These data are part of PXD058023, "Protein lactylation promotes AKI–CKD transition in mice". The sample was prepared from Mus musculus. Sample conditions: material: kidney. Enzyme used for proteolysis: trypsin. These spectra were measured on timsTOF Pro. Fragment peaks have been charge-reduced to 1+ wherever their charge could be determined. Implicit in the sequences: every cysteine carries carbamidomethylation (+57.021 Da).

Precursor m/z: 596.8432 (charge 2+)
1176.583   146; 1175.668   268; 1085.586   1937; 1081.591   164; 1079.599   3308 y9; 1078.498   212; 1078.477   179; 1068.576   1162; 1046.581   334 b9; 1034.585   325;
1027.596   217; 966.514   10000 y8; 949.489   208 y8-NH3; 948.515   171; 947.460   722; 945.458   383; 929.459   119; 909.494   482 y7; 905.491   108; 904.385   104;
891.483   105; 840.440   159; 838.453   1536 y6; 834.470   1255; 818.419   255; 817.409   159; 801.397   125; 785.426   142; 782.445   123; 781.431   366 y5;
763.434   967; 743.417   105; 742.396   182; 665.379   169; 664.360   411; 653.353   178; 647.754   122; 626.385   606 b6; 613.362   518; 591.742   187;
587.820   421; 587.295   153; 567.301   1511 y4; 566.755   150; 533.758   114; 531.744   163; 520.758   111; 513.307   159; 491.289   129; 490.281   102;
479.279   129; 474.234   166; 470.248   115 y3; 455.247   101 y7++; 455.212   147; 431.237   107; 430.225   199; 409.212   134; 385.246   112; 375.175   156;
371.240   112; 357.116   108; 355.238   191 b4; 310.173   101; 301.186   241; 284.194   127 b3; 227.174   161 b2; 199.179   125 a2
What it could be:
1. IIGAGK[hydroxyisobutyryl]PWHK (probable, 90%)
Molecular formula: C57H89N15O13
Monoisotopic mass: 1191.6764 Da
Bond coverage: 8 of 9
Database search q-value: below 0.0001
Measured neutral mass: 1191.672 Da
Residues the ladder does not order: W8-H9